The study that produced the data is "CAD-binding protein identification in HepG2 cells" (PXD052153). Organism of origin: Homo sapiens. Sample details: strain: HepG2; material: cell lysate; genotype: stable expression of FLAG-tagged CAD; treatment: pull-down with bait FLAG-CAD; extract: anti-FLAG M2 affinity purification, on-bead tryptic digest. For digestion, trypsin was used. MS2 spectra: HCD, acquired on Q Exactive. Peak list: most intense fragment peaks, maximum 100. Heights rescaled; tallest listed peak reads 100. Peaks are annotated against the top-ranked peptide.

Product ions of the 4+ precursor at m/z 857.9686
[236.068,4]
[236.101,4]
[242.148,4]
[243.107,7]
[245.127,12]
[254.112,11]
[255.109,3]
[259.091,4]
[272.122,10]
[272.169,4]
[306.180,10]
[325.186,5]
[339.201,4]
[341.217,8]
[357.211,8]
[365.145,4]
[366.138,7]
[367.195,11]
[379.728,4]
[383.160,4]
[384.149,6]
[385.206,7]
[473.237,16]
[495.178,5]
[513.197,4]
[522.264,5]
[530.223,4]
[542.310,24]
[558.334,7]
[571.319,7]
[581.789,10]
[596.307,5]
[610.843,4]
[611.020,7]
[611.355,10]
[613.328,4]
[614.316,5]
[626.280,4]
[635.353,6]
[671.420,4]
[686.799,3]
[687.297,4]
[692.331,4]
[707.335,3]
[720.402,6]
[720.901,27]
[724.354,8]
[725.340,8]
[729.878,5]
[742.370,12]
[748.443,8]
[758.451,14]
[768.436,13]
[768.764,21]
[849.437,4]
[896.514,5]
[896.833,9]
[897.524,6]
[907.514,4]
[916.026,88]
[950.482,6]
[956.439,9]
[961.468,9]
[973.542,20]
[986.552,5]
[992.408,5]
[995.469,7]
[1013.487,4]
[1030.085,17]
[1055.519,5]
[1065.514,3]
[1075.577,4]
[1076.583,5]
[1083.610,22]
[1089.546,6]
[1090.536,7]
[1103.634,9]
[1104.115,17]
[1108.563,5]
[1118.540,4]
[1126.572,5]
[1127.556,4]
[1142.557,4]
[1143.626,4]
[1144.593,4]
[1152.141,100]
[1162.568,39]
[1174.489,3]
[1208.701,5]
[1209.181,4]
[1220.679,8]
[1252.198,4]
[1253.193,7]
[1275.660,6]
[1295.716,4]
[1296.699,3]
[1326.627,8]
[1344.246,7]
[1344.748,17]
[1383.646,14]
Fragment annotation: 272.169 = y2 | 558.334 = y4 | 671.420 = y5 | 758.451 = y6 | 379.728 = y6^2 | 986.552 = y8 | 1083.610 = y9 | 542.310 = y9^2 | 916.026 = y16^2 | 611.020 = y16^3 | 973.542 = y17^2 | 1030.085 = y18^2 | 1152.141 = y20^2 | 768.436 = y20^3 | 1252.198 = y22^2 | 1295.716 = y23^2 | 1344.246 = y24^2 | 341.217 = b3 | 613.328 = b6 | 742.370 = b7 | 1013.487 = b10 | 1126.572 = b11 | 907.514 = y16-NH3^2 | 1143.626 = y20-NH3^2 | 596.307 = b6-NH3 | 724.354 = b7-H2O | 725.340 = b7-NH3 | 995.469 = b10-H2O | 1108.563 = b11-H2O | 243.107 = int QN | 245.127 = int PF | 254.112 = int PSS-H2O | 272.122 = int PSS | 385.206 = int PSSL | 473.237 = int PFLD | 611.355 = y16^3 iso1 | 768.764 = y20^3 iso1 | 1344.748 = y24^2 iso1
Peptide: LVQNGTEPSSLPFLDPNARPLVPEVSIK[+57.0215]TPR
P(correct): 70%
Other possibilities: another sequence or form, probability 30%